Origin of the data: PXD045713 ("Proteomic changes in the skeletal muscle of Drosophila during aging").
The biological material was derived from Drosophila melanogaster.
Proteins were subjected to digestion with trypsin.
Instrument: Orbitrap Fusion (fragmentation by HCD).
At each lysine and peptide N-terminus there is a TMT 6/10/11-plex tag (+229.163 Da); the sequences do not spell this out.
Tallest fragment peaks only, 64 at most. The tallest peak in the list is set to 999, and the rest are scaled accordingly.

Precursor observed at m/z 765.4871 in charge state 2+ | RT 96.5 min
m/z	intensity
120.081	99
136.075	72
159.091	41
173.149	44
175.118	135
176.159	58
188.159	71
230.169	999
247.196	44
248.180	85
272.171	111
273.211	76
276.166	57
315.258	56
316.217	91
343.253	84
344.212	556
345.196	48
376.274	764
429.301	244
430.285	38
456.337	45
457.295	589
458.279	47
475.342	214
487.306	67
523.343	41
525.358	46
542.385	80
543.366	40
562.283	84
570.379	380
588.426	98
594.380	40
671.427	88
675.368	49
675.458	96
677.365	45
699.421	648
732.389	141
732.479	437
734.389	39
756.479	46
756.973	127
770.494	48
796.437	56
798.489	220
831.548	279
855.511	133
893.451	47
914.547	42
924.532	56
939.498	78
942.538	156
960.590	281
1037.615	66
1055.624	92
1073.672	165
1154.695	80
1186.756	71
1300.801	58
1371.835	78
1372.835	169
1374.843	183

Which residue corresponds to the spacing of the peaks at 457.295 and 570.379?
The difference is 113.084, which corresponds to leucine or isoleucine (L/I), residue mass 113.084.

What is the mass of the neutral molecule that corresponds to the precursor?
1528.960 Da [(m/z − 1.00728) × 2].

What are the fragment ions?
376.27: y1+ +K, 475.34: y2+ +V, 588.43: y3+ +L, 675.46: y4+ +S, 732.48: y5+ +G, 831.55: y6+ +V, 960.59: y7+ +E, 1073.67: y8+ +I, 1186.76: y9+ +L, 344.21: b1+ +N, 457.30: b2+ +L, 570.38: b3+ +I, 699.42: b4+ +E, 798.49: b5+ +V, 855.51: b6+ +G, 942.54: b7+ +S, 1055.62: b8+ +L, 1154.70: b9+ +V, 924.53: b7-H2O+, 1037.62: b8-H2O+, 316.22: a1+, 429.30: a2+, 542.39: a3+, 671.43: a4+, 770.49: a5+, 914.55: a7+, 756.48: precursor-H2O++, 756.97: precursor-NH3++, 230.17: cleaved tag

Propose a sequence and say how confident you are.
1. NLIEVGSLVK 0.99